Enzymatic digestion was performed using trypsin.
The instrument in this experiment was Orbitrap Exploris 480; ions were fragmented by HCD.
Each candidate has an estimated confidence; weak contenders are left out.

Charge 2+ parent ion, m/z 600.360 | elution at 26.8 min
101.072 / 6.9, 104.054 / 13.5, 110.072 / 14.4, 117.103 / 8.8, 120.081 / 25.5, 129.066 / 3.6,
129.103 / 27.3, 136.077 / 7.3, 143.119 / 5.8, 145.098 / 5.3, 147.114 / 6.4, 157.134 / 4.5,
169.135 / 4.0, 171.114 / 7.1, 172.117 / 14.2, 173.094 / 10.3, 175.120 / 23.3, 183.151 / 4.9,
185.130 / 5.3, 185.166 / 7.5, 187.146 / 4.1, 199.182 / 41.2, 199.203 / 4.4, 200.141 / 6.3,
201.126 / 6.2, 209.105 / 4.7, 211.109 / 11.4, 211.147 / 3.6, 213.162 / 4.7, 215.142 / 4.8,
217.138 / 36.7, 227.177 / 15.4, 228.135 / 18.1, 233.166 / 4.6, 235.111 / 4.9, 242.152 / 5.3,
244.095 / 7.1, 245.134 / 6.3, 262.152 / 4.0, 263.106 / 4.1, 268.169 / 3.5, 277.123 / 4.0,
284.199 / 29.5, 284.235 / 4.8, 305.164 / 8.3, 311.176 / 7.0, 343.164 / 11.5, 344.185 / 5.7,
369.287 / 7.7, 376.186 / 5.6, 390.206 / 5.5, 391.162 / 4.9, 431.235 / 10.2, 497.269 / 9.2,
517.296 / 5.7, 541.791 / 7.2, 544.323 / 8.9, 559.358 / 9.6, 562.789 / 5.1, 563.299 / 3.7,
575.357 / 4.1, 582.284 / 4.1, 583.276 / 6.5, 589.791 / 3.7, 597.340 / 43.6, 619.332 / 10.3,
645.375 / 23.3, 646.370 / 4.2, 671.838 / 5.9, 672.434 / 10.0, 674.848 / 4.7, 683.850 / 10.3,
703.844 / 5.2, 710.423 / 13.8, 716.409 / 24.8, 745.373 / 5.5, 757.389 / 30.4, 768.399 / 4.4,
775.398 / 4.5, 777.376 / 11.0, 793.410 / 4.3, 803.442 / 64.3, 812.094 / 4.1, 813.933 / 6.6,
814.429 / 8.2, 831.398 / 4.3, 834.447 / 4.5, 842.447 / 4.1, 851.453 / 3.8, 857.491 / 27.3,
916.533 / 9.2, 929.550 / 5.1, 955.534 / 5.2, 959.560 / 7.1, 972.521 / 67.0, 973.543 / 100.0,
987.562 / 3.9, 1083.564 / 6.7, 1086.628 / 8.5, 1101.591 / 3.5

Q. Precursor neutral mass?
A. It comes to 1198.705 Da, via (m/z − 1.00728) × 2.

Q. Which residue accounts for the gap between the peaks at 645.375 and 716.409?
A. The observed gap, 71.034, agrees with the residue mass of alanine (A), 71.037.

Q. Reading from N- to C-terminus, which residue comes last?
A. Residue: arginine (R).

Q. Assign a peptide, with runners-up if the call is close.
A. ILGLSATIANAR (near certain)

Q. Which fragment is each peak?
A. 175.120 y1, 431.235 y4, 544.323 y5, 645.375 y6, 716.409 y7, 803.442 y8, 916.533 y9, 973.543 y10, 1086.628 y11, 227.177 b2, 284.199 b3, 955.534 y10-H2O, 199.182 a2